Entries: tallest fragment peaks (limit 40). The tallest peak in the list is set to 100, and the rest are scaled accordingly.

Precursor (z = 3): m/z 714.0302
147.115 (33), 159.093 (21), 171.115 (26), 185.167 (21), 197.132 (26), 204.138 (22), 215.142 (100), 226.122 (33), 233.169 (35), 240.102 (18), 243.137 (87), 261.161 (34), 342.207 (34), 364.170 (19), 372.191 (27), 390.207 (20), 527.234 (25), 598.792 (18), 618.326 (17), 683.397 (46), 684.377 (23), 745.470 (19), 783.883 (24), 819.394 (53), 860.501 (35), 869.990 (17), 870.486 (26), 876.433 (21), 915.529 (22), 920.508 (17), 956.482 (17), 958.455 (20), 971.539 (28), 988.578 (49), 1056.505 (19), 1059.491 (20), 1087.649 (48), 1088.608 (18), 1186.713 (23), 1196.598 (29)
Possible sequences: {"ELFIAAEGIHTGQFVYC(cam)GK": "99%"}
Modified residues: carbamidomethylation on C17; Elemental formula: C98H146N24O28S; Calculated mass: 2139.0459 Da; Explained intensity: 38%; Bonds covered: 10 of 18; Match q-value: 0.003; From protein: Large ribosomal subunit protein uL2 (RPL8, P62917); Position in protein: 74-92; Precursor neutral mass: 2139.069 Da; Cleavage: one end was not made by the enzyme
Labelled peaks:
y1	147.115
y2	204.138
a2	215.142
b2	243.137
y3	364.170
b3-H2O	372.191
b3	390.207
y4	527.234
y10^2	598.792
y14^2	783.883
y15^2	819.394
y8	958.455

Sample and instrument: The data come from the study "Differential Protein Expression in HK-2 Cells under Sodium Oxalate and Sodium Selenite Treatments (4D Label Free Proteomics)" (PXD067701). The analysed material came from Homo sapiens. Proteolysis was carried out with trypsin. Measured on Q Exactive (HCD).